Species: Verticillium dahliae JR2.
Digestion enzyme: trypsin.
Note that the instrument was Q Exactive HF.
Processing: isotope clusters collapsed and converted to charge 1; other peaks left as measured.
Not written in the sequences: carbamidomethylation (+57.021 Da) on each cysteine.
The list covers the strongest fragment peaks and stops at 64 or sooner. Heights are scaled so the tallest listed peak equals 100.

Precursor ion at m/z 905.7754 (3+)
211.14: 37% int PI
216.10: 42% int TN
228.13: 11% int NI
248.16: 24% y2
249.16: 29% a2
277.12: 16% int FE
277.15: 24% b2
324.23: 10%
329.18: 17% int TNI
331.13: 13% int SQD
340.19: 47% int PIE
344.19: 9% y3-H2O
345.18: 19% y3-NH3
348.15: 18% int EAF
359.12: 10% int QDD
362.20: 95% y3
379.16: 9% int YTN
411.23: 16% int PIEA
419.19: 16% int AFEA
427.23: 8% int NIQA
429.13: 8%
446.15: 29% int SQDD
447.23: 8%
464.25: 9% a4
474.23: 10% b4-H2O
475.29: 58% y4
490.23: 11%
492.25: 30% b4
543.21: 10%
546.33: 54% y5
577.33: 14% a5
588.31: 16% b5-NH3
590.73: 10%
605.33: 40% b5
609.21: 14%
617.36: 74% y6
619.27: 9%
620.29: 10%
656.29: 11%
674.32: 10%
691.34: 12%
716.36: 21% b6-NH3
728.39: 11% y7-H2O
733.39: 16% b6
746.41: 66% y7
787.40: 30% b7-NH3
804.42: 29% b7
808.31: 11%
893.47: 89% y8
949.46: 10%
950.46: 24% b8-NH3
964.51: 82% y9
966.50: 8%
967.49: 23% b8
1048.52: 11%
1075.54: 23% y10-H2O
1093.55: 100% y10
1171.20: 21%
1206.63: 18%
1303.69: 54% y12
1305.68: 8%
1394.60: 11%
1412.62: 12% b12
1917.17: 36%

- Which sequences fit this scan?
  LYTNIQAYSQDDPIEAFEAAINTK - 0.99

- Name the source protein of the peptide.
  Glucan 1,3-beta-glucosidase (VDGE_09510, A0A444RKP5), residues 63 to 86; the same sequence is also encoded elsewhere (other genes: 1).